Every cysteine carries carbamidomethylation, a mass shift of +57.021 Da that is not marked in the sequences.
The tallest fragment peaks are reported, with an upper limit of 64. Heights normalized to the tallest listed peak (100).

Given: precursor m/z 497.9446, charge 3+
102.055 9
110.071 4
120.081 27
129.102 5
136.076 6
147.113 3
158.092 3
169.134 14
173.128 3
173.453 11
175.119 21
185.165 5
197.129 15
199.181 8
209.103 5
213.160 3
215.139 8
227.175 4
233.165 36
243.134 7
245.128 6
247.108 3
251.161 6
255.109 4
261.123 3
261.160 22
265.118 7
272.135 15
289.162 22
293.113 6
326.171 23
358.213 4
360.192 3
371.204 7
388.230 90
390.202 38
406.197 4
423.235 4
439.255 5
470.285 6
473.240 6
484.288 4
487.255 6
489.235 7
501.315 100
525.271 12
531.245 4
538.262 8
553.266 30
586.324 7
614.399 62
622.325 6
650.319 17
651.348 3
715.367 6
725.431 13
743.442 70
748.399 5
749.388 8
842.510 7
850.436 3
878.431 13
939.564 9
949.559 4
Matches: {"FIEYPVEILVNR": "high"}
Modifications: none
Theoretical neutral mass: 1490.8133 Da
Precursor error: -0.9 ppm
Bonds covered: 10 of 11
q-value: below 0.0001
Protein's organism: Sulfurospirillum multivorans
Observed mass: 1490.812 Da
Order taken from the database: F1-I2
Peak annotations: y1 175.119, y2 289.162, y3 388.230, y4 501.315, y4²⁺ 251.161, y5 614.399, y6 743.442, y7 842.510, y8 939.564, y8²⁺ 470.285, b2 261.160, b3 390.202, b4 553.266, b5 650.319, b6 749.388, b7 878.431, y1-NH3 158.092, y2-NH3 272.135, y3-NH3 371.204, y4-NH3 484.288, y6-H2O 725.431, a2 233.165, a4 525.271, a5 622.325, a7 850.436, internal PV-CO 169.134, internal LV-CO 185.165, internal PV 197.129, internal IL-CO 199.181, internal LV 213.160, internal IE-CO 215.139, internal IL 227.175, internal IE 243.134, internal YP 261.123, internal EY-CO 265.118, internal EY 293.113, internal PVE 326.171, internal YPV 360.192, internal IEY 406.197, internal PVEI 439.255, internal EYPV 489.235, Imm-E 102.055, Imm-F 120.081, Imm-Y 136.076

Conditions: The study's record names Sulfurospirillum multivorans and Sulfurospirillum cavolei NBRC 109482. Recorded for this sample: material: cells; extract: crude extract, short SDS gel cleanup. Digestion protease: trypsin. Instrument and fragmentation method: Orbitrap Fusion, HCD.